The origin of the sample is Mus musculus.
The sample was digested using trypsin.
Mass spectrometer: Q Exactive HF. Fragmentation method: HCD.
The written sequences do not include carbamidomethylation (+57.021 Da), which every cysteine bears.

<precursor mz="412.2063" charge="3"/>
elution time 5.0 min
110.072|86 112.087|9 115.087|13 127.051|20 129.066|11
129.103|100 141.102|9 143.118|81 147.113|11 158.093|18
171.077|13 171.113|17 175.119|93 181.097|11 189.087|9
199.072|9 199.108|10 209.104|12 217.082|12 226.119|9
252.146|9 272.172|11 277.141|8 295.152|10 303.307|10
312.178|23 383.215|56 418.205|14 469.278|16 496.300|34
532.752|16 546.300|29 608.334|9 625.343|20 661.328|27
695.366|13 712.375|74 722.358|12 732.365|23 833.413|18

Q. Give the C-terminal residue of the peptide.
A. Arginine (R)

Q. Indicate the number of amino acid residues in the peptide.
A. Number of residues: 12.

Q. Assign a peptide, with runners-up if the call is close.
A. AVGSSTADKNER
Probability correct: 99%

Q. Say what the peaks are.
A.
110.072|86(?) 112.087|9(immonium R-17) 115.087|13(?) 127.051|20(?) 129.066|11(?)
129.103|100(?) 141.102|9(?) 143.118|81(a2) 147.113|11(?) 158.093|18(y1-17)
171.077|13(?) 171.113|17(b2) 175.119|93(y1) 181.097|11(?) 189.087|9(?)
199.072|9(?) 199.108|10(?) 209.104|12(?) 217.082|12(?) 226.119|9(?)
252.146|9(?) 272.172|11(?) 277.141|8(?) 295.152|10(?) 303.307|10(?)
312.178|23(?) 383.215|56(?) 418.205|14(y3) 469.278|16(?) 496.300|34(?)
532.752|16(y10^2) 546.300|29(y4) 608.334|9(?) 625.343|20(?) 661.328|27(y5)
695.366|13(?) 712.375|74(?) 722.358|12(?) 732.365|23(y6) 833.413|18(y7)

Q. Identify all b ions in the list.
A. b2.